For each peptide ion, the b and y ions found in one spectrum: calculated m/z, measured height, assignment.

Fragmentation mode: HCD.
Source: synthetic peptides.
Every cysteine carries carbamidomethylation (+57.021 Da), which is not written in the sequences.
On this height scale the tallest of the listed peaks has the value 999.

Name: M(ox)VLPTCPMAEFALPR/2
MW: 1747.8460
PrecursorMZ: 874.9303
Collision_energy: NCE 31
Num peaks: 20
175.12 27 y(1)
247.11 341 b(2)
272.17 91 y(2)
360.20 402 b(3)
385.26 25 y(3)
456.29 22 y(4)
516.27 25 y(9)++
596.29 61 y(10)++
603.36 78 y(5)
695.34 99 y(12)++
732.40 44 y(6)
751.88 65 y(13)++
803.44 46 y(7)
934.48 18 y(8)
1031.53 420 y(9)
1191.56 115 y(10)
1292.61 85 y(11)
1293.57 21 b(11)
1389.67 999 y(12)
1502.75 90 y(13)

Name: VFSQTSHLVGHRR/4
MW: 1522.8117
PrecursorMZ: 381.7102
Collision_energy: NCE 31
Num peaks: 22
175.12 203 y(1)
247.14 43 b(2)
263.15 29 y(4)++
292.18 25 y(7)+++
312.69 58 y(5)++
321.19 14 y(8)+++
331.22 5 y(2)
334.18 7 b(3)
354.87 20 y(9)+++
369.23 99 y(6)++
426.57 58 y(11)+++
437.76 202 y(7)++
468.28 25 y(3)
475.59 8 y(12)+++
481.28 366 y(8)++
500.27 7 b(9)++
525.30 49 y(4)
531.80 999 y(9)++
595.83 350 y(10)++
624.37 42 y(5)
639.34 584 y(11)++
737.45 26 y(6)

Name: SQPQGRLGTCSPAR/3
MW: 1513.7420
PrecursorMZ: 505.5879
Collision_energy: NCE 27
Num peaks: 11
175.12 8 y(1)
216.10 135 b(2)
343.21 4 y(3)
430.24 4 y(4)
441.21 2 b(4)
537.78 42 y(10)++
590.27 5 y(5)
601.81 39 y(11)++
650.33 999 y(12)++
748.34 3 y(7)
861.42 3 y(8)

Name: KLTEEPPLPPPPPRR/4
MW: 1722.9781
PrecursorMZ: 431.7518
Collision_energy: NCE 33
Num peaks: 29
175.12 354 y(1)
214.64 10 y(3)++
240.48 23 y(6)+++
242.19 23 b(2)
263.17 161 y(4)++
272.83 179 y(7)+++
301.16 23 b(5)++
311.69 644 y(5)++
342.88 15 y(9)+++
343.23 19 b(3)
349.69 68 b(6)++
360.22 897 y(6)++
375.23 79 y(10)+++
398.22 24 b(7)++
408.75 999 y(7)++
418.24 7 y(11)+++
428.27 40 y(3)
465.29 51 y(8)++
472.28 30 b(4)
503.28 14 b(9)++
513.81 58 y(9)++
525.33 121 y(4)
532.64 6 y(14)+++
601.32 451 b(5)
622.38 248 y(5)
698.37 311 b(6)
719.43 81 y(6)
816.48 12 y(7)
908.51 27 b(8)